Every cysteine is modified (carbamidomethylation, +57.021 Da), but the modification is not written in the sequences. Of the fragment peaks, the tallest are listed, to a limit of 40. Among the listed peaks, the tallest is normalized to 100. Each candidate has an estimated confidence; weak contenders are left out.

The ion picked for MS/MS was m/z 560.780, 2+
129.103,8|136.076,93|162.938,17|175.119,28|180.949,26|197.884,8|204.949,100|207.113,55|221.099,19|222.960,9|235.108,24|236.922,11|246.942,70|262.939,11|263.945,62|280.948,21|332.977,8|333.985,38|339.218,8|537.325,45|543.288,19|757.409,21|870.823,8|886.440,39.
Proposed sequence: YAEGYPHKR
Posterior probability: 0.98
PTMs: none | Theoretical neutral mass: 1119.5461 Da | Explained intensity: 35% | Bond coverage: 4 of 8 | Observed mass: 1119.545 Da | Stretches of unproven order: Y1-A2, G4-Y5, P6-K8
Matched peaks:
mz,ion
136.076,Y immonium
175.119,y1
207.113,a2
235.108,b2
537.325,y4
757.409,y6

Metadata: Digest: trypsin. The data come from Orbitrap Fusion. The software merged each recognised isotope cluster into one peak at charge 1.